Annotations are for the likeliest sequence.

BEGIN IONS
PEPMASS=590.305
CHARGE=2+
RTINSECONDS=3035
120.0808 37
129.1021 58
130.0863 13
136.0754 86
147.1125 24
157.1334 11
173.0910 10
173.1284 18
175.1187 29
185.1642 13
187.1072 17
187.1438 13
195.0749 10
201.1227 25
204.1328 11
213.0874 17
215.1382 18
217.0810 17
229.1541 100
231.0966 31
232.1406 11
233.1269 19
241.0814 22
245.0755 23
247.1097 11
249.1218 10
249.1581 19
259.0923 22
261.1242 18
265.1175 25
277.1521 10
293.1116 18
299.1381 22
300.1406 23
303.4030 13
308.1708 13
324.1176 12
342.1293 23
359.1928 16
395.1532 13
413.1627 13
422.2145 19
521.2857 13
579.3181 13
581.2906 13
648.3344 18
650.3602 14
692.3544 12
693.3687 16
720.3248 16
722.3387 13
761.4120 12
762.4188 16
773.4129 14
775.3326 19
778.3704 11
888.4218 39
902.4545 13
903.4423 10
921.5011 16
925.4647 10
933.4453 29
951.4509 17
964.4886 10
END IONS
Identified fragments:
  229.1541 y2
  579.3181 y5
  650.3602 y6
  259.0923 b2
  951.4509 b9
  241.0814 b2-H2O
  342.1293 b3-H2O
  413.1627 b4-H2O
  720.3248 b7-H2O
  933.4453 b9-H2O
  231.0966 a2
  308.1708 internal VAH
  422.2145 internal AHVN
Peptide matches:
* EETAVAHVNPL - 0.80
Measured neutral mass: 1178.595 Da

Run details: Digested with trypsin. The fragmentation method was HCD.